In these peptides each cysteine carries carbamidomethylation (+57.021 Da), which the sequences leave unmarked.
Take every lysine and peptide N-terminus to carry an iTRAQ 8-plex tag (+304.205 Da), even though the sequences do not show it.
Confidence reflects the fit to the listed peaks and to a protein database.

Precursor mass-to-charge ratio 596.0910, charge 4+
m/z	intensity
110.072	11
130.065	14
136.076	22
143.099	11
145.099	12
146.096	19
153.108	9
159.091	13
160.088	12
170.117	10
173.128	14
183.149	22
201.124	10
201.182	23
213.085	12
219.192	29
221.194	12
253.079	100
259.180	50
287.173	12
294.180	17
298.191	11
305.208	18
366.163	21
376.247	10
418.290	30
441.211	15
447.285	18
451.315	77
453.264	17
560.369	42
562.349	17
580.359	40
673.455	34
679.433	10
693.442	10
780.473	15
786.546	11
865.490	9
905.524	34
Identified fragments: [(451.315, "y1"), (580.359, "y2"), (679.433, "y3"), (780.473, "y4"), (376.247, "b1"), (447.285, "b2"), (560.369, "b3"), (673.455, "b4"), (786.546, "b5"), (562.349, "y2-18")]
Likeliest peptide: AALILM[Oxidation]DDEVPITVEK
Match probability: 0.80
Alternative assignments: AALILMDDEVP[Oxidation]ITVEK (0.20)
The site of the modification is ambiguous.
Species: Penaeus vannamei

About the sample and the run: Organism: Penaeus vannamei. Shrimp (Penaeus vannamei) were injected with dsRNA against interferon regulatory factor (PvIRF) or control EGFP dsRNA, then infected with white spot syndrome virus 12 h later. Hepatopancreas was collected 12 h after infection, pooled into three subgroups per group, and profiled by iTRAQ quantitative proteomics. Experimental condition: material: hepatopancreas; treatment: white spot syndrome virus infection; time: 12 h post infection. Digest: trypsin. Source instrument: Q Exactive HF.